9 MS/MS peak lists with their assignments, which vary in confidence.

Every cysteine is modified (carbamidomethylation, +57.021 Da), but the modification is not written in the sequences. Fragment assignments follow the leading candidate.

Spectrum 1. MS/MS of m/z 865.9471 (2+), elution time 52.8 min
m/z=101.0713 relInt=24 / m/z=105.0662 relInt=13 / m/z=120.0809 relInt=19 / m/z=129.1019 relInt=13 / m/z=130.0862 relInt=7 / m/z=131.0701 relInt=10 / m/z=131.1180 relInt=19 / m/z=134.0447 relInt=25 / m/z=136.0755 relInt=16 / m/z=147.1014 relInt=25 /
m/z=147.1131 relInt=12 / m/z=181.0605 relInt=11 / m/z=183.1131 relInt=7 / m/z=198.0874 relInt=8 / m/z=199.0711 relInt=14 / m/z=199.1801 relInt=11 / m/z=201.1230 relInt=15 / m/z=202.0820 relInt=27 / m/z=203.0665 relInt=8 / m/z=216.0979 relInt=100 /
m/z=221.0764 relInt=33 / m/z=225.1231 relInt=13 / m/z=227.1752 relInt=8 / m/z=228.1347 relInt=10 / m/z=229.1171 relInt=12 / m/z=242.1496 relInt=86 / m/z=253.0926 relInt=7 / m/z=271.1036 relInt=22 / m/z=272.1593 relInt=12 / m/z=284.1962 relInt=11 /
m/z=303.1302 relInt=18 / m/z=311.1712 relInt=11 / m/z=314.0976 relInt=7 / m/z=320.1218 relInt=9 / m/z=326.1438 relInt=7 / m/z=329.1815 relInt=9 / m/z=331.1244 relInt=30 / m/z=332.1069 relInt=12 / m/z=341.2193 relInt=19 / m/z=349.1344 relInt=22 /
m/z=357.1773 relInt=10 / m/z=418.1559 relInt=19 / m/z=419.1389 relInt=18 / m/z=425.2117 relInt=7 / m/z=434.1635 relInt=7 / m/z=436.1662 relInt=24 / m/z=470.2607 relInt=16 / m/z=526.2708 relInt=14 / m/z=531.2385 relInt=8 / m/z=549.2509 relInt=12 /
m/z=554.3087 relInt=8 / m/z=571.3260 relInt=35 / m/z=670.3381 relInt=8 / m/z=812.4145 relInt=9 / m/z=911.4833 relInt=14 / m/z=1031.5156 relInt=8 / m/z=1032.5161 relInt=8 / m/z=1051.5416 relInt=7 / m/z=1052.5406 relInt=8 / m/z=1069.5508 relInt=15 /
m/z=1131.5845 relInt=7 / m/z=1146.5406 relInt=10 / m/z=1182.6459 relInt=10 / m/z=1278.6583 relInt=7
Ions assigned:
101.0713	imm Q
134.0447	y1
203.0665	y2-H2O
221.0764	y2
225.1231	b2-NH3
242.1496	b2
272.1593	int TGL
284.1962	int GLL
303.1302	int SQS
311.1712	int LSQ-H2O
329.1815	int LSQ
331.1244	y3-H2O
332.1069	y3-NH3
341.2193	b3
349.1344	y3
357.1773	int QVE
418.1559	y4-H2O
419.1389	y4-NH3
436.1662	y4
470.2607	b4
531.2385	y5-H2O
549.2509	y5
812.4145	b7
911.4833	b8
1051.5416	b10-H2O
1052.5406	b10-H2O isotope
1069.5508	b10
1182.6459	b11
ID: LQVELDNVTGLLSQSD (firm)
Cleavages seen: 11 of 15
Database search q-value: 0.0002

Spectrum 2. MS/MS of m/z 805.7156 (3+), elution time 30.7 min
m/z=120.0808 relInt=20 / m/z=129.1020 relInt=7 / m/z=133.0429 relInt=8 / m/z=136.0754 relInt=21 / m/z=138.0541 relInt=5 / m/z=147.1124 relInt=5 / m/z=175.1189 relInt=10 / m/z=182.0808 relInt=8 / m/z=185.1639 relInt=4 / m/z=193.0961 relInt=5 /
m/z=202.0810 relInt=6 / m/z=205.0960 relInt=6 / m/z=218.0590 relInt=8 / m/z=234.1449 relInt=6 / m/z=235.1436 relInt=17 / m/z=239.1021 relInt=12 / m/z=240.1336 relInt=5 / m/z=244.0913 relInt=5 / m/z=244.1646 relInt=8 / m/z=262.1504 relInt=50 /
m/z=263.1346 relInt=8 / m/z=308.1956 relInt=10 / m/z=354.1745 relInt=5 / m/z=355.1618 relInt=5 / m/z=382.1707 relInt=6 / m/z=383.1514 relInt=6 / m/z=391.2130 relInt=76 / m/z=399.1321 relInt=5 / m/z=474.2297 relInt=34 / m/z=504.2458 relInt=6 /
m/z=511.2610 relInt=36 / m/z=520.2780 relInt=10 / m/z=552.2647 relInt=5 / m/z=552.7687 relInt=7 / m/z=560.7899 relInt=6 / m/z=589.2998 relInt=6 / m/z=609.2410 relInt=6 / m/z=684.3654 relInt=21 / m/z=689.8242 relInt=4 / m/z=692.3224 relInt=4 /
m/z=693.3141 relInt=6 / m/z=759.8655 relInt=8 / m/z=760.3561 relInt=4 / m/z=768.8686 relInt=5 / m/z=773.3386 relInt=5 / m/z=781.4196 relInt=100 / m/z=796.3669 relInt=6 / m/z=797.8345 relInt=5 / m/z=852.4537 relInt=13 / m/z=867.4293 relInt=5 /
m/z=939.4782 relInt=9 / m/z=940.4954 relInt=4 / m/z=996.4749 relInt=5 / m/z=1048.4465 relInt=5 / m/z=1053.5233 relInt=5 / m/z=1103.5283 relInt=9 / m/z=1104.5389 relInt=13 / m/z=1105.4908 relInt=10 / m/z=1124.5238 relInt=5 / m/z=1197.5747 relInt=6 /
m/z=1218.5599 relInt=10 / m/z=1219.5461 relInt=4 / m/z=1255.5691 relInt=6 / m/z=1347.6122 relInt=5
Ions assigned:
175.1189	y1
202.0810	int SN
262.1504	y2
308.1956	int PPI
391.2130	y7^2
474.2297	y4
504.2458	b11-H3PO4^2
511.2610	b5-H3PO4
520.2780	int PPIPD
560.7899	b12-H3PO4^2
589.2998	b13-H3PO4^2
609.2410	b5
684.3654	y6
768.8686	b17-H3PO4^2
773.3386	b16-H2O^2
781.4196	y7
852.4537	y8
939.4782	y9
1048.4465	b10
1053.5233	y10
1197.5747	y12
1218.5599	b12
ID: SRS(ph)PTPPSSAGLGSNSAPPIPDSR (tentative) or SRSPT(ph)PPSSAGLGSNSAPPIPDSR (speculative) or S(ph)RSPTPPSSAGLGSNSAPPIPDSR (speculative)
The peaks do not settle the modification site.

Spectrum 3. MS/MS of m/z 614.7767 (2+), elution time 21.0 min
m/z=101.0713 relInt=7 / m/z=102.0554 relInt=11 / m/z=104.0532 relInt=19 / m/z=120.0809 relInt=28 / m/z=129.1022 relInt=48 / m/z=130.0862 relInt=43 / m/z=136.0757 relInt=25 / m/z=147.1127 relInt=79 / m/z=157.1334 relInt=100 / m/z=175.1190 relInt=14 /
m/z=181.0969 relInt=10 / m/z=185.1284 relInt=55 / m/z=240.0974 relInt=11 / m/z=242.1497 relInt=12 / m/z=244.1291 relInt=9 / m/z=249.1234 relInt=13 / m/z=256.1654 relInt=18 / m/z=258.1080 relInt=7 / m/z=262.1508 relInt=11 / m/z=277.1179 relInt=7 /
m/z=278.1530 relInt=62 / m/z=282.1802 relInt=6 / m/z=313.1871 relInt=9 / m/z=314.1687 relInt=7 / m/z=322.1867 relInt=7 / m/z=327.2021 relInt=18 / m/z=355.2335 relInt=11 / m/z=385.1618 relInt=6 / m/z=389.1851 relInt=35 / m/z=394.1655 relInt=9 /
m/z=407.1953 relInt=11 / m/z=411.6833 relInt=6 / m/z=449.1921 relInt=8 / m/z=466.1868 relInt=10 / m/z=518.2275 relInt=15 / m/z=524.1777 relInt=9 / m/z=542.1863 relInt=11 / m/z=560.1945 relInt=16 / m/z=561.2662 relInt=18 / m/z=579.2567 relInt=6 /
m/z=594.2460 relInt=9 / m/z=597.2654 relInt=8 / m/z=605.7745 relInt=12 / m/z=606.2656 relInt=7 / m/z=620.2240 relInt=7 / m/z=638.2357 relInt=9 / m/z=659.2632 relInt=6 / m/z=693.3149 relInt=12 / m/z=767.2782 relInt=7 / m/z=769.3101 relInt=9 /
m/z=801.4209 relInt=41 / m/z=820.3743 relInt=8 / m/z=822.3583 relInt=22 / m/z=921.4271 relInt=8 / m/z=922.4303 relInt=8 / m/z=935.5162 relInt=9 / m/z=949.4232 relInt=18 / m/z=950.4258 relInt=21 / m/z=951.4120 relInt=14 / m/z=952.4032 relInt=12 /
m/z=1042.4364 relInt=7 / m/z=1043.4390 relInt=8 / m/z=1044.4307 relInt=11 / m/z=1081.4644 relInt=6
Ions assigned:
101.0713	imm Q
102.0554	imm E
104.0532	imm M
129.1022	y1-H2O
130.0862	y1-NH3
147.1127	y1
157.1334	a2
185.1284	b2
240.0974	int EQ-H2O
258.1080	int EQ
278.1530	y2
314.1687	b3
385.1618	y6-H2O^2
389.1851	y3-H2O
394.1655	y6^2
407.1953	y3
449.1921	y7-H2O^2
542.1863	y4-H2O
560.1945	y4
579.2567	y9^2
605.7745	precursor-H2O^2
606.2656	precursor-NH3^2
659.2632	y5
769.3101	y6-H2O
822.3583	b7
1044.4307	y8
ID: ALEQQVEEMK with an aluminium ion in place of three protons (+23.958 Da) (unlocalised) (good)

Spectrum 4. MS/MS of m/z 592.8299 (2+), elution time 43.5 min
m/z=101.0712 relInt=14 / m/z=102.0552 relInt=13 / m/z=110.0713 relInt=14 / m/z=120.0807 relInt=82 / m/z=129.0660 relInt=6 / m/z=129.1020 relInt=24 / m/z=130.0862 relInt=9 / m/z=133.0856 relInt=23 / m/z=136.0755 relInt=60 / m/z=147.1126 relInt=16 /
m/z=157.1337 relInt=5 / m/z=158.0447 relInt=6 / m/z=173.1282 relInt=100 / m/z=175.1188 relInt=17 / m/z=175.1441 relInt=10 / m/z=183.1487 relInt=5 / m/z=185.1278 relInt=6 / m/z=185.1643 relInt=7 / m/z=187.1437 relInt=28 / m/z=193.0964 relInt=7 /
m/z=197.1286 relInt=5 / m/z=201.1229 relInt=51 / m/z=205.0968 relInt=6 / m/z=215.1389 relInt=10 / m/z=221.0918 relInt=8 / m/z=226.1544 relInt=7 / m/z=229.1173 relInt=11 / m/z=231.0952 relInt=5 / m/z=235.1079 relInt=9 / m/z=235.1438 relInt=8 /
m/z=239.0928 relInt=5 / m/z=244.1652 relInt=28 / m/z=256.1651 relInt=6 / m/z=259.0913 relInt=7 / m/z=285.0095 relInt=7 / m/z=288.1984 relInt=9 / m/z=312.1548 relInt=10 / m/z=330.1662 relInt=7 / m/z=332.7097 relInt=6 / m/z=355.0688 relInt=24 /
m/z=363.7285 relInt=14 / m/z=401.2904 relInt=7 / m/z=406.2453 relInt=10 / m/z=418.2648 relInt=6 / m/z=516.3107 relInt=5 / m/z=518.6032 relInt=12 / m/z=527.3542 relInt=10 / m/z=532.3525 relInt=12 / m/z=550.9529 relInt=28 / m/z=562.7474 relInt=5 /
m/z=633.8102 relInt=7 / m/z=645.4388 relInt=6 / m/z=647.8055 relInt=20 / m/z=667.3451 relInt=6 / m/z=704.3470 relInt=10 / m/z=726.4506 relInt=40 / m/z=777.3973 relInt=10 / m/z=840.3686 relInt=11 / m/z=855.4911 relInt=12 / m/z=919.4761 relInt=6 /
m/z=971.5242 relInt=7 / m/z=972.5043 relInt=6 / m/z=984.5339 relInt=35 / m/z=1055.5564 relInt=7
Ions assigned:
102.0552	imm E
173.1282	a2
175.1188	y1
201.1229	b2
312.1548	b3-H2O
330.1662	b3
363.7285	y6^2
401.2904	y3
516.3107	y4
726.4506	y6
855.4911	y7
984.5339	y8
ID: TVEEPLDLIR (firm)
Cleavages seen: 6 of 9
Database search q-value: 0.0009

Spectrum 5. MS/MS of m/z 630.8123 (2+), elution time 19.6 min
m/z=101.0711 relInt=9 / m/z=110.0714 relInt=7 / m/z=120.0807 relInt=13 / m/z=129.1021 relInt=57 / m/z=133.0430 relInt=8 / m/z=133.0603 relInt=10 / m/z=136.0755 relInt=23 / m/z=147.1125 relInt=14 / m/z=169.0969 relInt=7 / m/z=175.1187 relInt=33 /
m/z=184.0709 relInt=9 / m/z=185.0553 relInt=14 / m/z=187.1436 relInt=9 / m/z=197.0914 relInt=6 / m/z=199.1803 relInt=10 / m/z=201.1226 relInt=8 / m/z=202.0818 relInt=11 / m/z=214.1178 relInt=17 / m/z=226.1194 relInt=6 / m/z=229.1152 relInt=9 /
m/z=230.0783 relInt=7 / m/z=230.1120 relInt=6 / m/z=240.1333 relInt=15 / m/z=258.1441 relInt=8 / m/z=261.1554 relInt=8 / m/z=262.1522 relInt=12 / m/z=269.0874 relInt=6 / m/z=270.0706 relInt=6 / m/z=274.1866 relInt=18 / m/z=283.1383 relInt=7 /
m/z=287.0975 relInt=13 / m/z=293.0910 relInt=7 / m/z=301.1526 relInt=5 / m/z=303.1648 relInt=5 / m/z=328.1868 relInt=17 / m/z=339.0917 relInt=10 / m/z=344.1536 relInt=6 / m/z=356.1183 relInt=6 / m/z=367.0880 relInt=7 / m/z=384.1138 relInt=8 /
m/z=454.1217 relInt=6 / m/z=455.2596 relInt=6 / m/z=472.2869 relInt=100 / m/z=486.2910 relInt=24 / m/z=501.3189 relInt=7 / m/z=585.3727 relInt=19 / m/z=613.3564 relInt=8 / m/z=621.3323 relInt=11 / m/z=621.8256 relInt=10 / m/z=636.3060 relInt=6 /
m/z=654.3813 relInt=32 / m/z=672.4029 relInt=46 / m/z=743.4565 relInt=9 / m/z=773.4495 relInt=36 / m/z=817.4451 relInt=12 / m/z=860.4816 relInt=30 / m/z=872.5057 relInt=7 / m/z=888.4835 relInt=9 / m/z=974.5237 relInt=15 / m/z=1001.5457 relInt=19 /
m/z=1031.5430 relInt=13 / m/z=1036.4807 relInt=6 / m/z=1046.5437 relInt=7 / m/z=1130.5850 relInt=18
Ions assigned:
175.1187	y1
201.1226	int SL
202.0818	a2
230.0783	b2
262.1522	y2
269.0874	b3-H2O
270.0706	b3-NH3
287.0975	b3
384.1138	b4-NH3
455.2596	y4-NH3
472.2869	y4
585.3727	y5
672.4029	y6
773.4495	y7
860.4816	y8
974.5237	y9
1031.5430	y10
ID: NN(deam)GNSTSLPLSR (good) or N(deam)NGNSTSLPLSR (speculative)
The peaks do not settle the modification site.
Cleavages seen: 9 of 11
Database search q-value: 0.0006

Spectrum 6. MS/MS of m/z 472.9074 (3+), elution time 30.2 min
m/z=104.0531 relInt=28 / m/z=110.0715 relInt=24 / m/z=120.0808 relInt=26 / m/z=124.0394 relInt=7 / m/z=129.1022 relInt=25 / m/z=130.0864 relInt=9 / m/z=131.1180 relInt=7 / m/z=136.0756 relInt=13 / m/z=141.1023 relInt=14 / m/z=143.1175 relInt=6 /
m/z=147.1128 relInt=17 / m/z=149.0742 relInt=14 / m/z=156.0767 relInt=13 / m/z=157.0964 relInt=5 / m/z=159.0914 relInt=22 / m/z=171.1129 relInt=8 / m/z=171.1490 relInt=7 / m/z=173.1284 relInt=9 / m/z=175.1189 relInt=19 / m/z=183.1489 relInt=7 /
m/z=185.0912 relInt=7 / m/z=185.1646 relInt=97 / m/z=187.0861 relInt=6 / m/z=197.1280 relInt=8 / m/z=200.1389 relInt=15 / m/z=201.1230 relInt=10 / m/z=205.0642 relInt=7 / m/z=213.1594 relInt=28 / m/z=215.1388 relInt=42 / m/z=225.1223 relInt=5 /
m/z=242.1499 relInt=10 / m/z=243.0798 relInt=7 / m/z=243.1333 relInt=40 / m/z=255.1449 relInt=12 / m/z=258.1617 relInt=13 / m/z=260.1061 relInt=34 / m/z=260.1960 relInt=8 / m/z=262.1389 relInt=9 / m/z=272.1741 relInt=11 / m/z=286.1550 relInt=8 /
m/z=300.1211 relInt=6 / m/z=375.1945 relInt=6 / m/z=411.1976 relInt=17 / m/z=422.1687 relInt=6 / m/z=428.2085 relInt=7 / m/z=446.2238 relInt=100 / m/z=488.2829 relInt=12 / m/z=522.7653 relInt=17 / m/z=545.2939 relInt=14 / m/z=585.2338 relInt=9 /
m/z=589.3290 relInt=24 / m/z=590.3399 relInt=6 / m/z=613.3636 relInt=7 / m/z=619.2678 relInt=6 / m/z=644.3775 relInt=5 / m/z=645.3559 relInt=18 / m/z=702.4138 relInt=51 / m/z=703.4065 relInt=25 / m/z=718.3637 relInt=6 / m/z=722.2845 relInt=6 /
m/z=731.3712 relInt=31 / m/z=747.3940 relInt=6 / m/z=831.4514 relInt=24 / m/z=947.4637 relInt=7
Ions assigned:
104.0531	imm M
110.0715	imm H
156.0767	y1
243.0798	b2-NH3
260.1061	b2
411.1976	y4
522.7653	y11^2
718.3637	y7
947.4637	y10
ID: MQLPSAAGLHPTGH (good)
Cleavages seen: 6 of 13
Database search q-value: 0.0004

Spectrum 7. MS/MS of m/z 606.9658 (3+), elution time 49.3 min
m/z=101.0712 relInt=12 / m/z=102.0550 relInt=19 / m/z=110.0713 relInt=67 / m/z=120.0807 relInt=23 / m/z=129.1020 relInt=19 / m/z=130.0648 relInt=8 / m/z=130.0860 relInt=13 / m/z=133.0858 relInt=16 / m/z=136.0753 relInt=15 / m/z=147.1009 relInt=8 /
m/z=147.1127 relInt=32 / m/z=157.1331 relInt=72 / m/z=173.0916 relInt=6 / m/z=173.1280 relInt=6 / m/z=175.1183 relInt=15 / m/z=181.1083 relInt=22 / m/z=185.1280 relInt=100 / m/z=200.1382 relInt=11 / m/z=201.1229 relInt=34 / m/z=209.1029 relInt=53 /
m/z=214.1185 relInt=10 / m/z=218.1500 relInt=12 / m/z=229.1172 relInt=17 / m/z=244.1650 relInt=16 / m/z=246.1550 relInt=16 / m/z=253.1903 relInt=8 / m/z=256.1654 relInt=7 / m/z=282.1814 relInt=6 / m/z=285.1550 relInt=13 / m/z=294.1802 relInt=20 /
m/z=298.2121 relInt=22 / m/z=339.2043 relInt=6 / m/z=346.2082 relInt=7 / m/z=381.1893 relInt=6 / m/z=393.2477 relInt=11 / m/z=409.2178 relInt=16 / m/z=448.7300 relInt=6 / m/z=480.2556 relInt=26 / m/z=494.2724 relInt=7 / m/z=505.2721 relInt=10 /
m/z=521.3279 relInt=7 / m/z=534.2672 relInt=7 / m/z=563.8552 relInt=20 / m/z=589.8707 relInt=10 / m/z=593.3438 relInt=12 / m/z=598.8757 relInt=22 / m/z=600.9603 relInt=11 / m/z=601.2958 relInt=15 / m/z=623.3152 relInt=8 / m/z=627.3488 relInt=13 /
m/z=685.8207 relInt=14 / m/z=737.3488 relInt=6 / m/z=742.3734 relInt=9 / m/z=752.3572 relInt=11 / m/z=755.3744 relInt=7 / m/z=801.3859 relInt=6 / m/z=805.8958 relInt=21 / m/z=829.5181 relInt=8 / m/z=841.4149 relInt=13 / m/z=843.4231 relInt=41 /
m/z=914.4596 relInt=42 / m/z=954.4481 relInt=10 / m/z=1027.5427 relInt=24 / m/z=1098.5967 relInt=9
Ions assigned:
101.0712	imm Q
102.0550	imm E
110.0713	imm H
129.1020	y1-H2O
130.0860	y1-NH3
147.1127	y1
181.1083	a2
200.1382	y2-H2O
201.1229	y2-NH3
209.1029	b2
218.1500	y2
346.2082	y3
381.1893	b4
494.2724	b5
534.2672	y9^2
600.9603	precursor-H2O^3
601.2958	precursor-NH3^3
623.3152	b6
737.3488	b13^2
752.3572	b7
755.3744	y13^2
805.8958	y14^2
841.4149	y15^2
954.4481	y8
ID: HATALEELSEQLEQAK plus a sodium ion in place of a proton (+21.982 Da), site not determined (good)

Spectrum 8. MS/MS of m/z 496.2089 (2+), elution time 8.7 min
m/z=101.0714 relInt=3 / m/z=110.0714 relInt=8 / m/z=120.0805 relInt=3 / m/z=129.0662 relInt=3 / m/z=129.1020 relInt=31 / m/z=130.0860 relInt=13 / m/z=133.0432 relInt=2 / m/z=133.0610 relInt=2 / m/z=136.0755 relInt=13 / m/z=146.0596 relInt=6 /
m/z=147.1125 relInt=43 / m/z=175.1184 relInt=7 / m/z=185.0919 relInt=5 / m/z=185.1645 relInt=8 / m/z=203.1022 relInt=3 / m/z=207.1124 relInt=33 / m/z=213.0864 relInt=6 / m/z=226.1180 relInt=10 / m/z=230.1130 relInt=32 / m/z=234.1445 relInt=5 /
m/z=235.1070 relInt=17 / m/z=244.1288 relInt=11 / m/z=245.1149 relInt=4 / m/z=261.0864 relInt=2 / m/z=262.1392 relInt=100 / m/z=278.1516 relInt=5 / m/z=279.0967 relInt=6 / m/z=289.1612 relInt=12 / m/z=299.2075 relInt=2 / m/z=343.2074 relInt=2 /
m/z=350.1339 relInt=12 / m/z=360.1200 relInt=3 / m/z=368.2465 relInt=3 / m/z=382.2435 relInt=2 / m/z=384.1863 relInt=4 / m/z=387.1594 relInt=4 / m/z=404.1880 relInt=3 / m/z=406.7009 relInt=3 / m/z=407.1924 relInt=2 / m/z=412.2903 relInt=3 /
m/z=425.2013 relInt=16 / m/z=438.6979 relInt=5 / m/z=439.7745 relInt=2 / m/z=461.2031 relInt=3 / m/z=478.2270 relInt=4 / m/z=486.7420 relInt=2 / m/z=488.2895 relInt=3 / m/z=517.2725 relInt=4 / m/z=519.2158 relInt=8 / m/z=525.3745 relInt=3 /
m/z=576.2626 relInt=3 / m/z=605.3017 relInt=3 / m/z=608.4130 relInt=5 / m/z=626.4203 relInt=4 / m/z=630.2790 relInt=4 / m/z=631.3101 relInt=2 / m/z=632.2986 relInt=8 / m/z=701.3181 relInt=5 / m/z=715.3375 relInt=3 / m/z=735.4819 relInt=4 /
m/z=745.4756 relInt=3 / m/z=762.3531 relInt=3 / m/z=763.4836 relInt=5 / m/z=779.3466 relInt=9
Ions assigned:
175.1184	y1
185.0919	a2
213.0864	b2
289.1612	y2
360.1200	b3
387.1594	y3-NH3
404.1880	y3
406.7009	y7-CH4SO^2
438.6979	y7^2
519.2158	y4
632.2986	y5
715.3375	y6-CH4SO
ID: DPM(ox)IDN(deam)NR (good)
Cleavages seen: 7 of 7
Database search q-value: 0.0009

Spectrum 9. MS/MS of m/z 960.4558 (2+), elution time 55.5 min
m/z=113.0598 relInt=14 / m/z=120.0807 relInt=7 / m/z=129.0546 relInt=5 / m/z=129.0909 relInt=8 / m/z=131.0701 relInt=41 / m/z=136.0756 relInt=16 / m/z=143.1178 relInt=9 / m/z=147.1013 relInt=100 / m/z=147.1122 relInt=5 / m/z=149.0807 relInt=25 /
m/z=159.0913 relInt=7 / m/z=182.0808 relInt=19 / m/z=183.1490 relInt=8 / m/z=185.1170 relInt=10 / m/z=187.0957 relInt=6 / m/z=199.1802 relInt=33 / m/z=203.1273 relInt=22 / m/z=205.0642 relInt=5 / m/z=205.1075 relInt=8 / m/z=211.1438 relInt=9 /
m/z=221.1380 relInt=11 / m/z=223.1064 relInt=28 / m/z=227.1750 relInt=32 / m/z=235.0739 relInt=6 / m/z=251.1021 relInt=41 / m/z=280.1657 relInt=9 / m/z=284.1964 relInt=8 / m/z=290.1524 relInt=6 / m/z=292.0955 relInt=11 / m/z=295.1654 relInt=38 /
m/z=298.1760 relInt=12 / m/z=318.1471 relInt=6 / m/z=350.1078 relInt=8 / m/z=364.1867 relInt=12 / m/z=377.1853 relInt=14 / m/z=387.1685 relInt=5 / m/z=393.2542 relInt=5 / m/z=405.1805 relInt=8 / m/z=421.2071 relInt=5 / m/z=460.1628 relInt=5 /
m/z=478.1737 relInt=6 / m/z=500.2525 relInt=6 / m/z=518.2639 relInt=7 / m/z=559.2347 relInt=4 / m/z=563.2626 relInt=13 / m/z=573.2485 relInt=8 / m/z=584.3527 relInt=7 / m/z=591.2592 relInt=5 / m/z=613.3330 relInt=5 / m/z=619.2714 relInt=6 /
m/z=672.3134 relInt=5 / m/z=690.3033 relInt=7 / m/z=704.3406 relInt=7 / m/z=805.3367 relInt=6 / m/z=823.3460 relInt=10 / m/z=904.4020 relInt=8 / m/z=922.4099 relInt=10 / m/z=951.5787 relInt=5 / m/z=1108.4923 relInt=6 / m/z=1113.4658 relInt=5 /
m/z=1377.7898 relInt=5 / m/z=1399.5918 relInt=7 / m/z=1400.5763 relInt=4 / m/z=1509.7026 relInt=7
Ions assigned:
136.0756	imm Y
159.0913	imm W
182.0808	y1
223.1064	a2
251.1021	b2
284.1964	int GIL
292.0955	int SM(ox)G
295.1654	y2
318.1471	int M(ox)GI
364.1867	b3
405.1805	int SM(ox)GI
421.2071	b4
478.1737	int WSM(ox)G
619.2714	b6-H2O
690.3033	b7-H2O
805.3367	b8-H2O
823.3460	b8
904.4020	b9-H2O
922.4099	b9
1108.4923	b10
1399.5918	b13
ID: SYLGSEADVWSM(ox)GILLY (good)
Cleavages seen: 9 of 16
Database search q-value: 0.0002

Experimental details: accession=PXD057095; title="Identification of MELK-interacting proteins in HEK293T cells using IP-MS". Sample origin: Homo sapiens. Sample details: strain: HEK293T; material: cell lysate; extract: anti-FLAG immunoprecipitate, 3×FLAG peptide eluate; time: 48 h after transfection. The protease used was trypsin. MS2 spectra: HCD, acquired on Q Exactive HF.